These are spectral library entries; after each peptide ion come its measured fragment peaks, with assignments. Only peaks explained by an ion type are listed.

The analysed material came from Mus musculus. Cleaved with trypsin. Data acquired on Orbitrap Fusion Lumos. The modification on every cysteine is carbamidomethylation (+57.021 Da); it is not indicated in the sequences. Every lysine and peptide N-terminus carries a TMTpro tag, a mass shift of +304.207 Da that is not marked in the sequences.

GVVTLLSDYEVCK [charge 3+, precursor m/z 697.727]
136.075 45 immonium Y
183.112 4 int VT-H2O
187.144 3 int TL-CO
201.123 6 int VT
215.138 3 int TL
251.102 12 int DY-CO
265.118 5 int YE-CO
279.097 5 int DY
293.113 14 int YE
298.139 4 int LSD-H2O
305.214 19 cleaved tag
316.149 3 int LSD
362.235 10 b1
366.129 4 int SDY
433.309 6 a2
451.319 80 y1
461.303 33 b2
532.377 3 a3
560.372 42 b3
611.349 90 y2
633.424 3 a4
643.408 81 b4-H2O
661.419 100 b4
710.417 31 y3
746.508 6 a5
756.492 49 b5-H2O
774.502 86 b5
821.449 5 y4-H2O
839.459 14 y4
887.586 26 b6
974.618 7 b7
1002.523 4 y5
1071.632 2 b8-H2O
1089.644 33 b8
Confidence: 99%

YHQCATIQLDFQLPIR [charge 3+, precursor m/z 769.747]
110.071 50 immonium H
120.080 45 immonium F
136.075 38 immonium Y
175.118 41 y1
183.148 33 int LP-CO
211.143 17 int LP
242.149 12 int IQ
305.213 55 cleaved tag
368.228 30 y3-NH3
385.254 24 y3
440.281 15 a1
447.215 55 b4^2+
468.276 71 b1
498.339 11 y4
533.257 12 b6^2+
577.340 21 a2
605.335 100 b2
733.393 72 b3
773.464 74 y6
888.491 43 y7
936.468 11 a5
964.460 28 b5
1001.574 45 y8
1047.497 73 b6-H2O
1112.606 19 y9-NH3
1129.632 63 y9
1242.717 26 y10
1343.762 26 y11
1414.801 17 y12
1574.828 14 y13
Confidence: 99%

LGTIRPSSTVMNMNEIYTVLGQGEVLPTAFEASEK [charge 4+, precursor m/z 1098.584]
120.080 5 immonium F
136.075 6 immonium Y
186.087 3 int GQ
201.122 2 int TV
244.092 3 int NE
252.133 3 int PTA-H2O
270.144 3 int PTA
286.138 2 int GEV
305.213 7 cleaved tag
418.297 5 b1
451.319 16 y1
546.254 2 int PTAFE
580.361 7 y2
667.392 11 y3
738.429 9 y4
867.472 5 y5
959.987 3 b15-NH3^2+
1014.539 6 y6
1085.579 3 y7
1217.716 3 b9
1283.676 24 y9
1288.788 2 a10
1316.782 13 b10
1396.761 4 y10
1447.821 12 b11
1561.865 27 b12
1692.903 14 b13
1806.946 24 b14
1907.994 14 a15
1935.989 100 b15
2021.080 4 a16
2032.049 4 b16-NH3
2049.072 32 b16
2212.133 13 b17
2295.172 26 b18-H2O
2313.184 9 b18
2394.235 5 b19-H2O
Confidence: 99%

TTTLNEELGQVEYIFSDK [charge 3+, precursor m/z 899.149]
120.080 28 immonium F
136.075 26 immonium Y
186.087 16 int GQ
200.139 8 int LN-CO
201.123 10 int VE-CO
215.138 7 int TL
226.082 7 int NE-H2O
228.134 15 int LN
229.118 12 int VE
244.092 13 int NE
259.092 9 int EE
299.171 8 int LGQ
305.214 31 cleaved tag
373.134 8 int NEE
406.261 10 b1
451.319 72 y1
507.308 9 b2
566.346 20 y2
590.346 12 b3-H2O
608.356 29 b3
653.377 28 y3
703.430 8 b4-H2O
721.440 52 b4
800.445 44 y4
835.481 31 b5
913.528 19 y5
964.525 51 b6
1076.592 7 y6
1093.565 100 b7
1205.630 7 y7
1206.649 20 b8
1263.670 16 b9
Confidence: 99%

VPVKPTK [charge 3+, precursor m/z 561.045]
305.214 48 cleaved tag
376.287 50 a1
404.282 100 b1
451.319 41 y1
552.367 9 y2
572.408 5 a3
600.403 9 b3
629.430 37 int PVK
649.420 99 y3
1032.704 12 b4
1081.721 15 y4
1277.842 89 y6
Confidence: 98%